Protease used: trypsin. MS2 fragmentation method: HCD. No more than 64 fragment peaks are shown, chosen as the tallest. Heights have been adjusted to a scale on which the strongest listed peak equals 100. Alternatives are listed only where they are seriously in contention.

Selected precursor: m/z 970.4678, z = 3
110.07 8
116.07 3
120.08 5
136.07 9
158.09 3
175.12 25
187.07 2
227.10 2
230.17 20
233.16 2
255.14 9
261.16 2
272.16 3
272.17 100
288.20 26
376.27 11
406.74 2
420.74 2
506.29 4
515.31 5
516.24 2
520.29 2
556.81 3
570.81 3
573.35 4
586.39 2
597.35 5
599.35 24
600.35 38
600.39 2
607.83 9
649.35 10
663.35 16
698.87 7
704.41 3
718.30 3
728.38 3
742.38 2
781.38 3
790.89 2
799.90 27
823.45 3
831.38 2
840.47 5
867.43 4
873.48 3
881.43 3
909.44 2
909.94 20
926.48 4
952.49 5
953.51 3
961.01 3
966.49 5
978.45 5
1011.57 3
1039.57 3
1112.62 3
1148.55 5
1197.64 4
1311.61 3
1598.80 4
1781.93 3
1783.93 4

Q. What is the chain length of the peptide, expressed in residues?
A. Length: 24 residues.

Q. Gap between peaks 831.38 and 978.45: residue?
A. For a gap of 147.07, the match is phenylalanine (F), with residue mass 147.07.

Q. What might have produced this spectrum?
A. {"(+229.16)-ERVPEAQTGQASDYGLFLSDEDPR": "99%"}

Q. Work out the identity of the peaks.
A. [(120.08, "F immonium"), (136.07, "Y immonium"), (158.09, "y1-NH3"), (175.12, "y1"), (227.10, "int. PE"), (230.17, "tag ion"), (233.16, "int. LF-CO"), (255.14, "y2-NH3"), (261.16, "int. LF"), (272.17, "y2"), (420.74, "b5^2+"), (515.31, "b2"), (516.24, "y4"), (520.29, "b7^2+"), (570.81, "b8^2+"), (586.39, "a3"), (597.35, "b3-NH3"), (663.35, "b10^2+"), (698.87, "b11^2+"), (718.30, "y6"), (742.38, "b12^2+"), (790.89, "b13-H2O^2+"), (799.90, "b13^2+"), (823.45, "b5-NH3"), (831.38, "y7"), (840.47, "b5"), (881.43, "b14^2+"), (909.94, "b15^2+"), (966.49, "b16^2+"), (978.45, "y8"), (1011.57, "a7"), (1039.57, "b7"), (1148.55, "y10"), (1197.64, "b9"), (1311.61, "y11"), (1598.80, "b13")]